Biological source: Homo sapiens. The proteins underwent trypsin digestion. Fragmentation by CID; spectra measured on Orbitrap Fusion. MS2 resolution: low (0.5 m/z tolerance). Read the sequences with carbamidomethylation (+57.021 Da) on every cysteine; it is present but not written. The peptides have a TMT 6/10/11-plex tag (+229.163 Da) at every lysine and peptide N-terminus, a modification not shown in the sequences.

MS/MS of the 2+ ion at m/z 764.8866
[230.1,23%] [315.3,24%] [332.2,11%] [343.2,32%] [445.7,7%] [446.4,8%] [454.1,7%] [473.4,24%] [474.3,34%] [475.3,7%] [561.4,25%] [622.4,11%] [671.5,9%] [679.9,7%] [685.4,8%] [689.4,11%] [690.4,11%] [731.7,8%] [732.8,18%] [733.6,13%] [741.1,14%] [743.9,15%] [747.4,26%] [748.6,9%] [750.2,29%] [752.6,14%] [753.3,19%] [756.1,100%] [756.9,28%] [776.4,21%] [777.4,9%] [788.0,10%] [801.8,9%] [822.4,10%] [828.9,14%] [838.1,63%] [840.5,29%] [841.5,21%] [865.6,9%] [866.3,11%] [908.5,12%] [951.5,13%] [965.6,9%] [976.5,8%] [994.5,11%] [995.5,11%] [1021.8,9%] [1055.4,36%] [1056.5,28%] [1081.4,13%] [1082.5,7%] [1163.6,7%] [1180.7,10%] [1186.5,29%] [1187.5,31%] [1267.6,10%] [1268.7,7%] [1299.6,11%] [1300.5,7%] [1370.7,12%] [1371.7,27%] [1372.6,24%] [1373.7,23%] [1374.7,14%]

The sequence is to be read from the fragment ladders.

Given a precursor m/z of 764.8866 and a charge of 2+, the neutral mass equals 1527.759 Da.

y fragments, read from the C-terminus, starting with one water and one proton (19.018):
y(n) 622.4: +603.4 = a stretch of undetermined residues
y(n) 753.3: +130.9 = M
y(n) 840.5: +87.2 = S
y(n) 1055.4: +214.9 = a gap consistent with N + T, or Q + S
y(n) 1186.5: +131.1 = M
End of the y ladder to MH+: 342.3 = L/I with the terminal +229.16

The b ladder begins at 1.007 (a proton) and is read from the N-terminus:
b1 343.2: +342.2 = L/I with the terminal +229.16
b2 474.3: +131.1 = M
b3 561.4: +87.1 = S
b4 689.4: +128.0 = Q
b5 776.4: +87.0 = S
b7 994.5: +218.1 = a gap consistent with A + F, or A + M(+15.99), or M + S
b8 1081.4: +86.9 = S
b9 1180.7: +99.3 = V
b10 1267.6: +86.9 = S
Going from the last b ion to the whole peptide (MH+ minus water): 243.2 = a gap consistent with D + Q, or E + N, or G + W, or R + S

The complement of y 622.4 lies 87.1 from b 994.5: S

What the steps support is LMSQSMSSVS[gap 243.2]; they leave the rest open. L stands for leucine or isoleucine, which have the same mass.

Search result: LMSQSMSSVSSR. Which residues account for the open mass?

243.2: SR, 243.133 by calculation
The peptide's calculated mass is 1527.759 Da.

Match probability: 0.99
Peak annotations: {"a1+": 315.3, "y3-NH3+": 332.2, "b1+": 343.2, "a2+": 446.4, "b2+": 474.3, "b2+ M+1": 475.3, "b3+": 561.4, "y6+": 622.4, "b4+": 689.4, "y7+": 753.3, "precursor-H2O++": 756.1, "b5+": 776.4, "b5+ M+1": 777.4, "y8+": 840.5, "b7-H2O+": 976.5, "b7+": 994.5, "y10+": 1055.4, "y10+ M+1": 1056.5, "b8+": 1081.4, "b8+ M+1": 1082.5, "b9-NH3+": 1163.6, "b9+": 1180.7, "y11+": 1186.5, "b10+": 1267.6, "b10+ M+1": 1268.7}